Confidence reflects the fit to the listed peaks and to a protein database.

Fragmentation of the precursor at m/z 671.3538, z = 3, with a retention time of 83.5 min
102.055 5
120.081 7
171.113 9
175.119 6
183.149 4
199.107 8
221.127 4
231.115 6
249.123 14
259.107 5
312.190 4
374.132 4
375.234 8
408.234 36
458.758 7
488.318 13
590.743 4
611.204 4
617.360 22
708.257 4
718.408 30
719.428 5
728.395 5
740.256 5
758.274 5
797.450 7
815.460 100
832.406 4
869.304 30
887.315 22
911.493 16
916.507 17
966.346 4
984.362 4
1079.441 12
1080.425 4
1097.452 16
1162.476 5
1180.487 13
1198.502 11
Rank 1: TFQAPPVTSTAPGATAPIER
Confidence: 35%
Other possibilities: none
Measured neutral mass: 2011.040 Da
Explained peaks: 102.055: imm. E | 120.081: imm. F | 175.119: y1 | 221.127: a2 | 231.115: b2-H2O | 249.123: b2 | 911.493: y9

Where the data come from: enzyme=trypsin. Setup: Orbitrap Exploris 480, HCD.